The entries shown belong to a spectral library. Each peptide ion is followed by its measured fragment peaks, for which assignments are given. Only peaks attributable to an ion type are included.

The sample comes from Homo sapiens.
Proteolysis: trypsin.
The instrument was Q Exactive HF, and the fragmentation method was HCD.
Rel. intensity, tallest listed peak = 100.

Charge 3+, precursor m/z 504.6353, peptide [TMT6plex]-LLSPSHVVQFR
110.072	100	imm. H
112.087	2	imm. R-NH3
120.081	8	imm. F
158.092	11	y1-NH3
171.149	3	VV-CO internal
175.119	15	y1
199.144	2	VV internal
209.140	8	HV-CO internal
225.098	3	SH internal
228.134	6	VQ internal
230.170	21	tag ion
237.135	4	HV internal
305.161	10	y2-NH3
315.259	9	a1
322.187	4	y2
324.167	2	SHV internal
327.203	4	VVQ internal
343.254	24	b1
393.224	3	y6++
423.756	2	b6-H2O++
428.343	3	a2
432.761	2	b6++
433.219	4	y3-NH3
450.246	6	y3
456.338	24	b2
515.376	5	a3
525.360	11	b3-H2O
543.371	38	b3
549.315	28	y4
648.383	29	y5
699.460	12	a5
709.445	12	b5-H2O
727.455	22	b5
785.441	5	y6
872.472	3	y7
969.526	2	y8
Match confidence: 99%

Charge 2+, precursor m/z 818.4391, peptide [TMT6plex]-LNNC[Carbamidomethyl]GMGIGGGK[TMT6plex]
230.170	100	tag ion
315.260	17	a1
343.254	19	b1
376.276	12	y1
429.303	3	a2
433.297	5	y2
457.297	12	b2
490.319	10	y3
543.345	5	a3
547.340	28	y4
571.340	12	b3
660.424	5	y5
703.375	9	a4
717.445	18	y6
731.371	6	b4
788.391	9	b5
809.926	3	p-NH3++
848.484	4	y7
891.437	10	a6
905.510	8	y8
919.431	8	b6
959.431	2	b7-NH3
976.454	14	b7
1061.544	5	a8
1065.537	6	y9
1089.540	6	b8
1179.583	3	y10
1293.625	6	y11
Match confidence: 99%

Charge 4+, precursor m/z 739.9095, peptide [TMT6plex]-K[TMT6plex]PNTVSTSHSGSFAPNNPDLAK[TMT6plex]
110.072	100	imm. H
120.081	12	imm. F
185.092	11	PD-CO internal
212.103	32	PN internal
213.087	18	PD internal
225.098	9	SH internal
230.170	71	tag ion
294.218	11	b1++
326.146	23	TSH internal
376.276	60	y1
447.313	66	y2
450.289	9	b4++
499.823	11	b5++
499.952	10	b10+++
518.961	15	b11+++
543.340	8	b6++
547.971	15	b12+++
548.305	23	b12+++ 13C
559.433	10	a1
560.397	65	y3
584.858	10	b7-H2O++
587.429	34	b1
593.864	19	b7++
628.374	30	b8-H2O++
637.380	45	b8++
675.425	25	y4
705.909	8	b9++
706.410	13	b9++ 13C
768.930	8	b11-H2O++
772.477	63	y5
777.937	9	b11++
812.446	22	b12-H2O++
821.454	11	b12++
821.954	12	b12++ 13C
886.478	10	b13-NH3++
886.521	8	y6
998.639	8	b5
1097.615	10	y8
Match confidence: 99%

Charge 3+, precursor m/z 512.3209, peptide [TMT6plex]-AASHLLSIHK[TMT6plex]
110.072	100	imm. H
223.155	2	HL-CO internal
230.170	69	tag ion
251.150	4	HL internal
257.171	19	y2++
273.212	3	a1
289.666	10	b4-H2O++
298.671	44	b4++
301.207	7	b1
355.214	9	b5++
372.244	15	b2
376.276	56	y1
431.282	6	a3
441.266	10	b3-H2O
446.266	7	b7-H2O++
459.276	51	b3
495.325	4	y2-H2O
568.341	19	a4
578.325	6	b4-H2O
596.336	45	b4
626.418	6	y3
709.419	8	b5
713.451	14	y4
822.505	3	b6
826.535	4	y5
891.526	3	b7-H2O
Match confidence: 99%

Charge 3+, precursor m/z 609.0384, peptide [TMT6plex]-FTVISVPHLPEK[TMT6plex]
110.072	41	imm. H
120.081	13	imm. F
183.113	6	TV-H2O internal
183.149	4	LP-CO internal
201.123	2	TV internal
207.124	27	PH-CO internal
211.144	2	LP internal
223.155	6	HL-CO internal
230.170	51	tag ion
235.119	57	PH internal
251.150	5	HL internal
301.689	4	y3++
348.203	6	PHL internal
376.276	55	y1
377.239	8	b1
450.292	3	a2
478.286	24	b2
487.308	3	y2-H2O
505.318	13	y2
549.360	6	a3
559.345	5	b3-H2O
577.355	47	b3
584.361	3	y3-H2O
602.371	100	y3
662.443	5	a4
690.439	35	b4
715.456	15	y4
749.475	3	a5
759.460	61	b5-H2O
777.471	56	b5
848.544	6	a6
858.529	31	b6-H2O
876.540	17	b6
Match confidence: 99%